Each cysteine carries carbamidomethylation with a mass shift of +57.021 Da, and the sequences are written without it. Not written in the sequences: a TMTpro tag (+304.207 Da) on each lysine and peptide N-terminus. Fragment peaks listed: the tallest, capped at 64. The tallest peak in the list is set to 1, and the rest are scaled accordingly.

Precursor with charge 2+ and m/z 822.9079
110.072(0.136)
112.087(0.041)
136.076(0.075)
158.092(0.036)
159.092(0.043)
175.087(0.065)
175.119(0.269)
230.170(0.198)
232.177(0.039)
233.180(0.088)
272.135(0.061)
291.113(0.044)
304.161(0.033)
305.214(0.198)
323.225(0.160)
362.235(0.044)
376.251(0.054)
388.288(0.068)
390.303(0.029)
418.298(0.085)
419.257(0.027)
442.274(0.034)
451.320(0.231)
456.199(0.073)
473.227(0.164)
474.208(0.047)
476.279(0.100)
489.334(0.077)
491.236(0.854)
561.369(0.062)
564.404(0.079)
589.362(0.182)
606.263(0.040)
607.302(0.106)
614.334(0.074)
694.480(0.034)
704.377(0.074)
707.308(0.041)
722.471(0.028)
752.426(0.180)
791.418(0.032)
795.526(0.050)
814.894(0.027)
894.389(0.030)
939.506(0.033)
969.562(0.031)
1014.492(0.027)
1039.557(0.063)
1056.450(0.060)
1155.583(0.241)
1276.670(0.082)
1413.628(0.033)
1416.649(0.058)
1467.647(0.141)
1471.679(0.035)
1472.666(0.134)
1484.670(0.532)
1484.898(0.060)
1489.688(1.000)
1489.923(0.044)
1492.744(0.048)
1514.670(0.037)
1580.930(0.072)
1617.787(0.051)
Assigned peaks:
* 175.12 = y1
* 491.24 = y3
* 606.26 = y4
* 707.31 = y5
* 1056.45 = y7
* 362.24 = b1
* 476.28 = b2
* 589.36 = b3
* 752.43 = b4
* 1039.56 = b6
* 158.09 = y1-NH3
* 272.14 = y2-NH3
* 473.23 = y3-H2O
* 474.21 = y3-NH3
* 561.37 = a3
* 112.09 = immonium R-NH3
* 136.08 = immonium Y
* 159.09 = immonium W
* 305.21 = cleaved tag
Interpretation: GNLYWTDW[Oxidation]NR [75%]
Neutral mass: 1643.801 Da

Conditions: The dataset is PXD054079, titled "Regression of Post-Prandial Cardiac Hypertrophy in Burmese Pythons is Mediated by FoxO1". The sample was obtained from Python bivittatus. Peptides were produced with trypsin as the protease. Measurements were performed with Q Exactive HF-X as the instrument. The peak lists were processed by MaxQuant, which moves fragments of known charge to their 1+ m/z.